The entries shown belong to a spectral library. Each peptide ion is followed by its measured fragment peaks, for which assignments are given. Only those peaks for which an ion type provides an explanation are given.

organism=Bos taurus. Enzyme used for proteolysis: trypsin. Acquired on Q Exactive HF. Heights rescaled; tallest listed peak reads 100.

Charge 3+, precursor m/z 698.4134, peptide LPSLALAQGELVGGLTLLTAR
[175.120,24] y1|[187.072,13] internal GE|[201.124,10] internal SL|[214.118,11] internal VGG|[460.290,16] y4|[482.296,12] b5
[573.368,19] y5|[674.417,28] y6|[794.474,13] b8|[844.522,31] y8|[901.548,100] y9|[980.546,47] b10
[1000.619,21] y10|[1093.614,13] b11
Conf.: 0.99

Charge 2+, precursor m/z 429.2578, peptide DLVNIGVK
[72.081,24] Imm-V|[84.081,6] Imm-K-NH3|[86.097,40] Imm-L/I|[88.039,6] a1|[129.102,7] y1-H2O|[130.086,5] y1-NH3
[147.113,11] y1|[201.123,100] a2|[214.118,6] internal VN|[229.117,22] b2|[303.202,13] y3|[384.223,6] internal VNIG
[416.285,7] y4|[530.327,20] y5|[629.396,32] y6
Conf.: 0.99

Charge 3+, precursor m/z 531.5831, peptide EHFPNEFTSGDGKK
[110.071,79] Imm-H|[120.081,100] Imm-F|[129.102,46] y1-H2O|[130.086,15] y1-NH3|[147.113,31] y1|[249.099,23] b2-H2O
[267.109,16] b2|[332.231,17] y3|[341.146,13] internal PNE|[396.167,13] b3-H2O|[414.177,30] b3|[447.256,11] y4
[488.217,10] internal FPNE|[504.276,25] y5|[591.310,38] y6|[692.360,42] y7|[754.312,22] b6
Conf.: 0.99

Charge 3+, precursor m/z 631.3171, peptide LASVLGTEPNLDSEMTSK
[130.086,24] y1-NH3|[147.113,35] y1|[157.133,22] a2|[185.128,32] b2|[187.108,14] internal SV|[212.103,55] internal PN
[213.160,16] internal VL|[217.081,15] internal SE|[234.145,20] y2|[254.150,29] b3-H2O|[272.162,20] b3|[298.141,16] y5^2
[335.191,30] y3|[353.218,15] b4-H2O|[371.231,18] b4|[466.232,22] y4|[561.257,56] y10^2|[595.275,14] y5
[682.308,66] y6|[797.336,100] y7|[910.419,44] y8|[1121.514,51] y10
Conf.: 0.99